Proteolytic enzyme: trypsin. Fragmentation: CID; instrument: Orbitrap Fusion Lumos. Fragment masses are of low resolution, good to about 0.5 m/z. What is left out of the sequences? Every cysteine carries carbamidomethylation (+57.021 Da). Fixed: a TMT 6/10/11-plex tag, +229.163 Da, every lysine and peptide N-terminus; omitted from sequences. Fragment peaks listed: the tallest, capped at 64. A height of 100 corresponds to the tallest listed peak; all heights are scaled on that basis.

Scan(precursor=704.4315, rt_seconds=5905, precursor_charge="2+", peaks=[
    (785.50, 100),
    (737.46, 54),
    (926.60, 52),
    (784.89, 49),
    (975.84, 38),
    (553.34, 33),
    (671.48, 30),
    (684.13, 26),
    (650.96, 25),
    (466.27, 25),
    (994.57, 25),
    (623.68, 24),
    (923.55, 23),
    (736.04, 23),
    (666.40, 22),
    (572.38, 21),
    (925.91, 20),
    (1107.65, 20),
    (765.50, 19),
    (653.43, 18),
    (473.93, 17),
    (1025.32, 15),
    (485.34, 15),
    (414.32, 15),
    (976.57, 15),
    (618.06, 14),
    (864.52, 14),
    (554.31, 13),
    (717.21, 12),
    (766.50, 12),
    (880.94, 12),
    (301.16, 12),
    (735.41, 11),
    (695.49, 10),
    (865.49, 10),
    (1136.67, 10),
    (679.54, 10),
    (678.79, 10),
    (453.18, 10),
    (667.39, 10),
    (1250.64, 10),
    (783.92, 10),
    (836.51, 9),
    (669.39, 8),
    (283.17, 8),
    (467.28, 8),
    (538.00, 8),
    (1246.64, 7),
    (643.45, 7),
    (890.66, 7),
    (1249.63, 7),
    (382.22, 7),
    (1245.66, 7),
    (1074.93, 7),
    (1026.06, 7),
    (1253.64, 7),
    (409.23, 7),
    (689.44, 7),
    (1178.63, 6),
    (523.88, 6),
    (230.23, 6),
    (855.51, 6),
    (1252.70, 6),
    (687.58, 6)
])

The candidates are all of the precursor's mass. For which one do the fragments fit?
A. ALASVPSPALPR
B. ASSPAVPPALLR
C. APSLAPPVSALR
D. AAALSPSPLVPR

Answer: A
b and y ions matched to peaks: 13 for A, 9 for B, 7 for C and 6 for D.

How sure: 99%
What each peak is: 301.16 [b1]; 414.32 [b2]; 485.34 [b3]; 553.34 [y5]; 554.31 [y5+i]; 572.38 [b4]; 643.45 [a5]; 653.43 [b5-18]; 671.48 [b5]; 695.49 [parent-18(2+)]; 737.46 [y7]; 836.51 [y8]; 855.51 [b7]; 923.55 [y9]; 976.57 [y10-18]; 994.57 [y10]; 1107.65 [y11]; 1136.67 [b10]